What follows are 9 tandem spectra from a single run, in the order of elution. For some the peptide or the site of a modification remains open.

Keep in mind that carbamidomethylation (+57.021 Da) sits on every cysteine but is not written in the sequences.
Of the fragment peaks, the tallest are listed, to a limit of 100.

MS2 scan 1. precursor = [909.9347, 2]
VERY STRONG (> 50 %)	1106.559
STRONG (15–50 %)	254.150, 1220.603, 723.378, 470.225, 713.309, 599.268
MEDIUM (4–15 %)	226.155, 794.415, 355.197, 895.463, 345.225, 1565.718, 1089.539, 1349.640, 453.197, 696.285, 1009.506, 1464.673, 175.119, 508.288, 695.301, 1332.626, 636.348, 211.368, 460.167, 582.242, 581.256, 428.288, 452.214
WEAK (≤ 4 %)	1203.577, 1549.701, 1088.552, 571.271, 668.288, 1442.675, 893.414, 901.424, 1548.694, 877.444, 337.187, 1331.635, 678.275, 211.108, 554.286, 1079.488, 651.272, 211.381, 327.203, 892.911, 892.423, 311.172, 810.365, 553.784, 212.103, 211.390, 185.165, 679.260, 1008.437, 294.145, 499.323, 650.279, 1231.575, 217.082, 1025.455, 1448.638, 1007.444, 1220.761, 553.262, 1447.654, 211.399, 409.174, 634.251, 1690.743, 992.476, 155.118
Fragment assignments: 175.119 y1, 345.225 y3, 508.288 y4, 636.348 y5, 723.378 y6, 794.415 y7, 895.463 y8, 1009.506 y9, 1106.559 y10, 553.784 y10++, 1220.603 y11, 1349.640 y12, 1464.673 y13, 1565.718 y14, 254.150 b2, 355.197 b3, 470.225 b4, 599.268 b5, 713.309 b6, 810.365 b7, 1025.455 b9, 877.444 y8-H2O, 992.476 y9-NH3, 1088.552 y10-H2O, 1089.539 y10-NH3, 1203.577 y11-NH3, 1331.635 y12-H2O, 1332.626 y12-NH3, 1447.654 y13-NH3, 1548.694 y14-NH3, 337.187 b3-H2O, 452.214 b4-H2O, 453.197 b4-NH3, 581.256 b5-H2O, 582.242 b5-NH3, 695.301 b6-H2O, 696.285 b6-NH3, 1007.444 b9-H2O, 226.155 a2, 327.203 a3, 571.271 a5, 901.424 precursor-NH3++, 212.103 internal NP, 217.082 internal TD, 460.167 internal NTDE, 1549.701 y14-NH3 13C
Best match: [Delta:H(2)C(2)]-LNTDENPNTASQYGIR 0.40
Observed mass: 1817.855 Da

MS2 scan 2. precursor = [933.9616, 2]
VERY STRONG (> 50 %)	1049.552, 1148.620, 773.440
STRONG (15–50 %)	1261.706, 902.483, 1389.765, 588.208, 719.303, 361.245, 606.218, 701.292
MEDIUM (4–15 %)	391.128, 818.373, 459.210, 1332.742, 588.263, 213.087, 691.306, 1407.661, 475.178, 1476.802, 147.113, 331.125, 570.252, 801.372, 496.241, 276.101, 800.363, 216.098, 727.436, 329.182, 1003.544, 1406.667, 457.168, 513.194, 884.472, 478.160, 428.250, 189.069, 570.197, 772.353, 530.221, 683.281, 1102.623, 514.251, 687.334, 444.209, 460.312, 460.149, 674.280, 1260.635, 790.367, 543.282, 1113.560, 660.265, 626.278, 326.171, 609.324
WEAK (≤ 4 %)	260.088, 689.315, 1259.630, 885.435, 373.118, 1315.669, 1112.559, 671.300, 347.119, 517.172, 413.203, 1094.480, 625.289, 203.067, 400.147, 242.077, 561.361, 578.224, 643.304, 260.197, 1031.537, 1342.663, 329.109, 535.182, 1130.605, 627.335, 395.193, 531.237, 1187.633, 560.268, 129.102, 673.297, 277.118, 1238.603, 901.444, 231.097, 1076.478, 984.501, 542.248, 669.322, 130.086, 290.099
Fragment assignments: 147.113 y1, 260.197 y2, 361.245 y3, 460.312 y4, 561.361 y5, 773.440 y7, 902.483 y8, 1049.552 y9, 1148.620 y10, 1261.706 y11, 1332.742 y12, 1389.765 y13, 1476.802 y14, 189.069 b2, 276.101 b3, 391.128 b4, 478.160 b5, 535.182 b6, 606.218 b7, 719.303 b8, 818.373 b9, 1094.480 b11, 129.102 y1-H2O, 130.086 y1-NH3, 884.472 y8-H2O, 1031.537 y9-H2O, 1130.605 y10-H2O, 373.118 b4-H2O, 460.149 b5-H2O, 517.172 b6-H2O, 588.208 b7-H2O, 701.292 b8-H2O, 800.363 b9-H2O, 1076.478 b11-H2O, 578.224 a7, 691.306 a8, 203.067 internal SD, 213.087 internal PS[Formyl], 216.098 internal SGA, 242.077 internal GSD-H2O, 260.088 internal GSD, 277.118 internal FE, 290.099 internal SDS, 329.182 internal SGAL, 331.125 internal DSGA, 347.119 internal GSDS, 413.203 internal PS[Formyl]TV, 514.251 internal PS[Formyl]TVT, 627.335 internal PS[Formyl]TVTI
Best match: MGSDSGALVFEPS[Formyl]TVTIK 0.85
Elemental formula: C81H131N19O29S; Cleavages seen: 15 of 17; Observed mass: 1865.909 Da; Order not fixed by the main ion series: M1-G2, P12-S13

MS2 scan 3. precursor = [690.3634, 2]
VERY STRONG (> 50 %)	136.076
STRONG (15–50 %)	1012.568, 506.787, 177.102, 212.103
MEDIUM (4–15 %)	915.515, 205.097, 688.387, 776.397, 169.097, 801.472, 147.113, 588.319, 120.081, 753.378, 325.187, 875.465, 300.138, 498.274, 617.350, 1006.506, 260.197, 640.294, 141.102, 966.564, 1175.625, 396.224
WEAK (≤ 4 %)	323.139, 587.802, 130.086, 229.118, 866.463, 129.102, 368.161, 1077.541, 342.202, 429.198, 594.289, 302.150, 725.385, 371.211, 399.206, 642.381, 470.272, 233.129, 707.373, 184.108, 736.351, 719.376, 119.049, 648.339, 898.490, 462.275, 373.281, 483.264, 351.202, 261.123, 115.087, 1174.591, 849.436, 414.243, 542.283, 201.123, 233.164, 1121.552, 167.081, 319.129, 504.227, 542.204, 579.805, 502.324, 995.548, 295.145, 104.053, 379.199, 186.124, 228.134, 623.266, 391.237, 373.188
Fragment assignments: 147.113 y1, 260.197 y2, 373.281 y3, 502.324 y4, 617.350 y5, 688.387 y6, 801.472 y7, 915.515 y8, 1012.568 y9, 506.787 y9++, 1175.625 y10, 588.319 y10++, 205.097 b2, 368.161 b3, 129.102 y1-H2O, 130.086 y1-NH3, 898.490 y8-NH3, 995.548 y9-NH3, 498.274 y9-NH3++, 579.805 y10-NH3++, 177.102 a2, 184.108 internal PN-CO, 212.103 internal PN, 228.134 internal NL, 233.129 internal YP-CO, 261.123 internal YP, 325.187 internal PNL, 396.224 internal PNLA, 429.198 internal LAS[Formyl]E, 640.294 internal PNLAS[Formyl]E, 120.081 immonium F, 136.076 immonium Y
Best match: GFYPNLAS[Formyl]EIIK 0.90
Elemental formula: C65H98N14O19; Cleavages seen: 10 of 11; Observed mass: 1378.712 Da; Order not fixed by the main ion series: G1-F2

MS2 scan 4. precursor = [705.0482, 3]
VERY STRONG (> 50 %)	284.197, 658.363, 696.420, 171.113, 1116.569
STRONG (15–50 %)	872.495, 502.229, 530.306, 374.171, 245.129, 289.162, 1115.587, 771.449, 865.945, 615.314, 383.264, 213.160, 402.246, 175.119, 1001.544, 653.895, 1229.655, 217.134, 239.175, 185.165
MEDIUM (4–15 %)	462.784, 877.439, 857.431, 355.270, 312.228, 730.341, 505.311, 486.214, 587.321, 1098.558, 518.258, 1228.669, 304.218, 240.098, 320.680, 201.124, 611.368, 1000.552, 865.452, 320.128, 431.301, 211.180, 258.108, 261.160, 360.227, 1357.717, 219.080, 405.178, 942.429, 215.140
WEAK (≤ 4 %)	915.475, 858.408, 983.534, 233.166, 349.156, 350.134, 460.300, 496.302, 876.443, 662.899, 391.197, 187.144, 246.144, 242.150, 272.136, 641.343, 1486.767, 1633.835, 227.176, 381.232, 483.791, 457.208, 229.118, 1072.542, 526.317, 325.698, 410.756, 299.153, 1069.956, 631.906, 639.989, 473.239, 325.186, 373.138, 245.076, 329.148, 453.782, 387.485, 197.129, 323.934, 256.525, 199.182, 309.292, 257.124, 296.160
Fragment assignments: 175.119 y1, 289.162 y2, 402.246 y3, 530.306 y4, 658.363 y5, 771.449 y6, 872.495 y7, 1001.544 y8, 1116.569 y9, 1229.655 y10, 1357.717 y11, 1486.767 y12, 1633.835 y13, 865.945 y14++, 915.475 y15++, 171.113 b2, 284.197 b3, 383.264 b4, 272.136 y2-NH3, 641.343 y5-NH3, 983.534 y8-H2O, 1098.558 y9-H2O, 857.431 y14-NH3++, 355.270 a4, 185.165 internal VI-CO, 187.144 internal TL-CO, 197.129 internal VP, 201.124 internal LN[Deamidated]-CO, 213.160 internal VI, 215.140 internal TL, 217.134 internal PF-CO, 229.118 internal LN[Deamidated], 240.098 internal EQ-H2O, 242.150 internal QL, 245.076 internal N[Deamidated]Q[Deamidated], 245.129 internal PF, 257.124 internal QQ, 258.108 internal EQ, 312.228 internal VIV, 374.171 internal PFE, 405.178 internal FEQ, 473.239 internal VPFE, 502.229 internal PFEQ, 518.258 internal FEQL, 615.314 internal PFEQL, 730.341 internal PFEQLN[Deamidated]
Best match: AVIVPFEQLN[Deamidated]Q[Deamidated]TLQQINR 0.65; or AVIVPFEQ[Deamidated]LN[Deamidated]QTLQQINR 0.25; or AVIVPFEQ[Deamidated]LNQ[Deamidated]TLQQINR 0.10
The doubt is over which residue is modified.
Observed mass: 2112.123 Da

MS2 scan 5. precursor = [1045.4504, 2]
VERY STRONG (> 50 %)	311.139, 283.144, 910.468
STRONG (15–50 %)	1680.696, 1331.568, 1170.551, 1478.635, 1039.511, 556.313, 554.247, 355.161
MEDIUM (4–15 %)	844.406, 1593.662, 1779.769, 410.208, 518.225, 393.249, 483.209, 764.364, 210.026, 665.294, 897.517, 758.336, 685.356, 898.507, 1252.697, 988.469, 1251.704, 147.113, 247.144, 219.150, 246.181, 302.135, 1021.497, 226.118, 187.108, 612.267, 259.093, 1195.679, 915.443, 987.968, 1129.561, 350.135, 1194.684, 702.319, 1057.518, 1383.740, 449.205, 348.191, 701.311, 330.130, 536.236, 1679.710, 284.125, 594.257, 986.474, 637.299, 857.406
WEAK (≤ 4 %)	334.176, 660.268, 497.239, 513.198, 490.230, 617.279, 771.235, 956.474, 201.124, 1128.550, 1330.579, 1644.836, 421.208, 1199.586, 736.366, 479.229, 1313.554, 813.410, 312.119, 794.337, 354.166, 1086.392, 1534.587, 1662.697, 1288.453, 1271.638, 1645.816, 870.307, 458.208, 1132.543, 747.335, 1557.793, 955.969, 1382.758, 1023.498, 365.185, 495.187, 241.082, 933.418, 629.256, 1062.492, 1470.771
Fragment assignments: none
Best match: unassigned
Observed mass: 2088.886 Da

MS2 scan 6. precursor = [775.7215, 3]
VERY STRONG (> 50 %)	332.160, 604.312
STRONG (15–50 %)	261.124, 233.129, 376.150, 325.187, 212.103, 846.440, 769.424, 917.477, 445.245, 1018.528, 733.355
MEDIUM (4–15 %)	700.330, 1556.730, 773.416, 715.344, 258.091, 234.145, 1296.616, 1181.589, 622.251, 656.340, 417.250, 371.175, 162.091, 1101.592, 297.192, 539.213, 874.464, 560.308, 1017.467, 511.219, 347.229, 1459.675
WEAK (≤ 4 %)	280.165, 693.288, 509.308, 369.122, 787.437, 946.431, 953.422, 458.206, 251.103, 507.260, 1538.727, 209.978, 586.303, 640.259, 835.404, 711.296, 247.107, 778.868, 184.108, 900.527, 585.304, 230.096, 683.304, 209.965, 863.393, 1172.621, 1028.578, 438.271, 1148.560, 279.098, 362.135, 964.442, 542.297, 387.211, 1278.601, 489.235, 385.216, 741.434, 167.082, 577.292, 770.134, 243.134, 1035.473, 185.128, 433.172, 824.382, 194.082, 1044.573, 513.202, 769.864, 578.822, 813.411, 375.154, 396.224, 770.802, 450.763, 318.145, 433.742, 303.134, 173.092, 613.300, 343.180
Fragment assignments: 234.145 y2, 347.229 y3, 507.260 y4, 604.312 y5, 733.355 y6, 846.440 y7, 917.477 y8, 1018.528 y9, 1181.589 y10, 1296.616 y11, 1459.675 y12, 1556.730 y13, 778.868 y13++, 835.404 y14++, 261.124 b2, 332.160 b3, 445.245 b4, 542.297 b5, 656.340 b6, 769.424 b7, 586.303 y5-H2O, 715.344 y6-H2O, 1278.601 y11-H2O, 1538.727 y13-H2O, 769.864 y13-H2O++, 233.129 a2, 417.250 a4, 741.434 a7, 173.092 internal TA, 184.108 internal PN-CO, 185.128 internal AL, 212.103 internal PN, 230.096 internal PC-CO, 243.134 internal LE, 251.103 internal YD-CO, 258.091 internal PC, 279.098 internal YD, 325.187 internal LPN, 371.175 internal PCI, 376.150 internal PYD, 396.224 internal ALPN, 438.271 internal LPNL, 458.206 internal PCIS, 489.235 internal LPYD, 539.213 internal PYDY, 585.304 internal PNLPY, 640.259 internal PYDYT, 700.330 internal PNLPYD, 711.296 internal PYDYTA
Best match: [Delta:H(2)C(2)]-AYALPNLPYDYTALEPCISK 0.90
Cleavages seen: 17 of 19; Observed mass: 2324.143 Da; Order not fixed by the main ion series: A1-Y2, S19-K20

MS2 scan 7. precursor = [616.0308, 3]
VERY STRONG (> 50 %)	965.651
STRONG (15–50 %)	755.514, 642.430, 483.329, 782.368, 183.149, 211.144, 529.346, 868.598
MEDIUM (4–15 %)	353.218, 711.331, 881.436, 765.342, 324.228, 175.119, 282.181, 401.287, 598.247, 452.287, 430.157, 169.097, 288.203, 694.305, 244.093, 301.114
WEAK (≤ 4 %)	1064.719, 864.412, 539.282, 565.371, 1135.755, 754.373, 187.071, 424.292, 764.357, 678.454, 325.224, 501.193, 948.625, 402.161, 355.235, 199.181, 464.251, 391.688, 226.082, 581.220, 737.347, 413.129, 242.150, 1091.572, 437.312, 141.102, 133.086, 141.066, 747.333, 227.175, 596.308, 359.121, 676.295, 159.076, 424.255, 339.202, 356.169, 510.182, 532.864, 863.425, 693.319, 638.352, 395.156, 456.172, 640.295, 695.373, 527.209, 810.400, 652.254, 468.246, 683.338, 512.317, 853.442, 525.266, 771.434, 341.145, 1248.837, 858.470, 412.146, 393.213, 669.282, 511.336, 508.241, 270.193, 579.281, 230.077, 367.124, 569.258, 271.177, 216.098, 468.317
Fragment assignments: 175.119 y1, 288.203 y2, 401.287 y3, 529.346 y4, 642.430 y5, 755.514 y6, 868.598 y7, 965.651 y8, 483.329 y8++, 1064.719 y9, 532.864 y9++, 1135.755 y10, 1248.837 y11, 187.071 b2, 301.114 b3, 430.157 b4, 527.209 b5, 598.247 b6, 711.331 b7, 782.368 b8, 881.436 b9, 1091.572 b11, 270.193 y2-H2O, 271.177 y2-NH3, 511.336 y4-H2O, 512.317 y4-NH3, 948.625 y8-NH3, 412.146 b4-H2O, 413.129 b4-NH3, 510.182 b5-NH3, 581.220 b6-NH3, 693.319 b7-H2O, 694.305 b7-NH3, 764.357 b8-H2O, 765.342 b8-NH3, 863.425 b9-H2O, 864.412 b9-NH3, 159.076 a2, 402.161 a4, 683.338 a7, 754.373 a8, 853.442 a9, 141.102 internal PA-CO, 169.097 internal PA, 183.149 internal PL-CO, 199.181 internal LL-CO, 211.144 internal PL, 216.098 internal NE-CO, 226.082 internal NE-H2O, 227.175 internal LL, 230.077 internal N[Deamidated]N, 242.150 internal LQ, 244.093 internal NE, 282.181 internal PAL, 324.228 internal PLL, 341.145 internal NEP, 353.218 internal PALA, 355.235 internal LLQ, 359.121 internal N[Deamidated]NE, 437.312 internal PLLL, 452.287 internal PALAV, 456.172 internal N[Deamidated]NEP, 468.317 internal LLLQ, 565.371 internal PLLLQ, 678.454 internal PLLLQI
Best match: AN[Deamidated]NEPALAVPLLLQIIR 0.95
Elemental formula: C84H144N22O24; Cleavages seen: 15 of 16; Observed mass: 1845.071 Da; Order not fixed by the main ion series: A1-N2

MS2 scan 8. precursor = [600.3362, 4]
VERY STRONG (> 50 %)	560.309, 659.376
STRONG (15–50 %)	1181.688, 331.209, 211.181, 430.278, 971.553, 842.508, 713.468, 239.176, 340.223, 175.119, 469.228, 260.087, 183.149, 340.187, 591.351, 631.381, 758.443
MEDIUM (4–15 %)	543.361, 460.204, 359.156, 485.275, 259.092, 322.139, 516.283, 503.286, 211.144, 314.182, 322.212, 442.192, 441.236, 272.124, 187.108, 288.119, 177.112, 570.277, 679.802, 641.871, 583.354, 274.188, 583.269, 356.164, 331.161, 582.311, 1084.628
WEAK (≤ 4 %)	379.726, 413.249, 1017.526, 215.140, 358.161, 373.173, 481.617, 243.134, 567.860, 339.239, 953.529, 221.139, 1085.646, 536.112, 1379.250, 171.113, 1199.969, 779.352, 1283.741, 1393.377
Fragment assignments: 175.119 y1, 274.188 y2, 331.209 y3, 430.278 y4, 543.361 y5, 713.468 y7, 842.508 y8, 971.553 y9, 1084.628 y10, 1181.688 y11, 591.351 y11++, 641.871 y12++, 239.176 b2, 340.223 b3, 503.286 b4, 560.309 b5, 659.376 b6, 758.443 b7, 1017.526 b10, 314.182 y3-NH3, 413.249 y4-NH3, 583.354 y6-NH3, 322.212 b3-H2O, 485.275 b4-H2O, 211.181 a2, 631.381 a6, 171.113 internal IG, 183.149 internal PI-CO, 187.108 internal VS, 211.144 internal PI, 215.140 internal IE-CO, 243.134 internal IE, 259.092 internal EE, 260.087 internal SGD, 272.124 internal GDV, 322.139 internal TYG, 340.187 internal PIE, 359.156 internal VSGD, 373.173 internal GDVT, 441.236 internal TPIE, 469.228 internal PIEE, 582.311 internal PIEEI
Best match: [Delta:H(2)C(2)]-LVTYGVVSGDVTPIEEIGLVGVR 0.90
Cleavages seen: 18 of 22; Observed mass: 2397.316 Da; Order not fixed by the main ion series: L1-V2, S8-D10, I17-G18

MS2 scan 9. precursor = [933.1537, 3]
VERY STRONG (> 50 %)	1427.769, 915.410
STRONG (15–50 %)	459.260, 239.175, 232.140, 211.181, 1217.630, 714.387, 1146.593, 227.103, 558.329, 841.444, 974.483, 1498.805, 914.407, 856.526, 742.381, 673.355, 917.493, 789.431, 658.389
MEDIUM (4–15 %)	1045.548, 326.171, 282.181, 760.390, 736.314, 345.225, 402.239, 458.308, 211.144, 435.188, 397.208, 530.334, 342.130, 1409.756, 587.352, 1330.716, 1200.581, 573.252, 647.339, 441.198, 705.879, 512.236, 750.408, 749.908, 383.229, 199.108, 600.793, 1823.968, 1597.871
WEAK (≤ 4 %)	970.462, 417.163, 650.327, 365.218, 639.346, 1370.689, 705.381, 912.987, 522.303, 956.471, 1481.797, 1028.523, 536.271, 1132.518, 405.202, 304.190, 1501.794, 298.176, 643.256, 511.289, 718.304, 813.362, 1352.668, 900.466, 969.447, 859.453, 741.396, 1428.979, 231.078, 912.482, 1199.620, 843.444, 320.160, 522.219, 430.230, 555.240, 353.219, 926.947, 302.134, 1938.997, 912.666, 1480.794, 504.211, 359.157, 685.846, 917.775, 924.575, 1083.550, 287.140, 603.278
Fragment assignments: 232.140 y2, 345.225 y3, 458.308 y4, 587.352 y5, 658.389 y6, 789.431 y7, 917.493 y8, 1045.548 y9, 1146.593 y10, 1217.630 y11, 1330.716 y12, 1427.769 y13, 714.387 y13++, 1498.805 y14, 749.908 y14++, 1597.871 y15, 1823.968 y17, 912.482 y17++, 1938.997 y18, 239.175 b2, 402.239 b3, 459.260 b4, 558.329 b5, 673.355 b6, 760.390 b7, 859.453 b8, 974.483 b9, 1200.581 b11, 1370.689 b13, 900.466 y8-NH3, 1028.523 y9-NH3, 1199.620 y11-H2O, 1409.756 y13-H2O, 705.381 y13-H2O++, 705.879 y13-NH3++, 1480.794 y14-H2O, 741.396 y14-NH3++, 742.381 b7-H2O, 841.444 b8-H2O, 956.471 b9-H2O, 1352.668 b13-H2O, 211.181 a2, 530.334 a5, 199.108 internal PE-CO, 211.144 internal PI, 227.103 internal PE, 282.181 internal API, 302.134 internal VDS, 320.160 internal YGV, 326.171 internal PEV, 342.130 internal DPE, 353.219 internal APIA, 359.157 internal GVDS, 383.229 internal PIAT, 397.208 internal PEVA, 417.163 internal DSVD, 435.188 internal YGVD, 441.198 internal VDPE, 511.289 internal PIATQ, 639.346 internal PIATQQ, 750.408 y14++ 13C, 912.987 y17++ 13C
Best match: [Delta:H(2)C(2)]-VLYGVDSVDPEVAPIATQQMAELIGR 0.90
Cleavages seen: 22 of 25; Observed mass: 2796.439 Da; Order not fixed by the main ion series: V1-L2, P10-E11, G25-R26

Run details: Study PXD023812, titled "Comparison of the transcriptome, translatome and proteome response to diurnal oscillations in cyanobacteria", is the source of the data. Source species: Synechocystis sp. PCC 6803 substr. GT-I. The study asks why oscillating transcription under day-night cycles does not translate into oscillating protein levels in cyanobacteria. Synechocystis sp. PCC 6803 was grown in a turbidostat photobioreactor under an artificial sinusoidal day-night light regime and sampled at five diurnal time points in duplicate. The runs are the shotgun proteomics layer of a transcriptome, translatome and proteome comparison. Conditions of this sample: strain: PCC 6803 substrain GT-I; material: cells; medium: BG-11; setting: turbidostat photobioreactor, artificial day-night light regime, 7% CO2. Protease for the digest: trypsin. Instrument used: Q Exactive HF. Fragmentation used: HCD.